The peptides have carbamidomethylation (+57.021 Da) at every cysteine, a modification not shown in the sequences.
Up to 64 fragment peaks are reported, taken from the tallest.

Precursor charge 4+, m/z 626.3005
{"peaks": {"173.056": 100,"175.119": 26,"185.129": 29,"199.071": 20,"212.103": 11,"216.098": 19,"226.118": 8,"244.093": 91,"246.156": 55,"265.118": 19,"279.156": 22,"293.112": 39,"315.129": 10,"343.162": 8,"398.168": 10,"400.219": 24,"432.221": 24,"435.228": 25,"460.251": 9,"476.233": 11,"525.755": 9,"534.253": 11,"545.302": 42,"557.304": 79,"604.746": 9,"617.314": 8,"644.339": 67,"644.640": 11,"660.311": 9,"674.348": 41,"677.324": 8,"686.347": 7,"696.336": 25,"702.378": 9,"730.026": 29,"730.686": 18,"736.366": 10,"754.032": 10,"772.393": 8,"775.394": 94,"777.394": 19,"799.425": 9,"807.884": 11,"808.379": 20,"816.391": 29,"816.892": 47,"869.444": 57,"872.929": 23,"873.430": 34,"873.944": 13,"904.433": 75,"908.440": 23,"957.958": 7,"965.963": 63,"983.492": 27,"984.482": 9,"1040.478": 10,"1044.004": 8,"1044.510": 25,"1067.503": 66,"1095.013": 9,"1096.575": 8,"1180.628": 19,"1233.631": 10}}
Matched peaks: [(173.056, "b2"), (175.119, "y1"), (185.129, "internal AI"), (212.103, "internal NP"), (216.098, "a3"), (226.118, "internal PQ"), (244.093, "b3"), (279.156, "y5 2+"), (315.129, "b4"), (343.162, "internal GVDA"), (398.168, "b5-H2O"), (435.228, "y8 2+"), (460.251, "y4"), (557.304, "y5"), (617.314, "y11 2+"), (644.339, "y6"), (677.324, "y18 3+"), (696.336, "y19 3+"), (730.026, "y20 3+"), (736.366, "y13 2+"), (772.393, "y7"), (807.884, "y14-NH3 2+"), (808.379, "b16-H2O 2+"), (816.391, "y14 2+"), (816.892, "y14 2+ 13C"), (869.444, "y8"), (872.929, "y15 2+"), (873.430, "y15 2+ 13C"), (908.440, "y16 2+"), (965.963, "y17 2+"), (983.492, "y9"), (1044.004, "y19 2+"), (1096.575, "y10"), (1233.631, "y11")]
Rank 1: DGAATGVDAICTHHLNPQSPGLDR (99%)
Calculated monoisotopic mass: 2501.1717 Da
Intensity explained: 57%
Cleavages seen: 19 of 23
Source protein: Mucin-16 (MUC16, Q8WXI7)
Organism: Homo sapiens

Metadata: The sample material stems from Homo sapiens. Exosomes secreted by four epithelial ovarian cancer cell lines (OVCAR3, OVCAR433, OVCAR5, SKOV3) were profiled by shotgun proteomics to achieve deep coverage. The exosome proteomes were compared with public exosome data and the NCI 60 cell line proteome; each cell line was sampled at different passages with duplicate injections. Experimental condition: strain: OVCAR3; material: exosomes from cell culture; health: epithelial ovarian cancer; method: Q Exactive LC-MS/MS. The digest was prepared with trypsin. Ion dissociation was performed by HCD.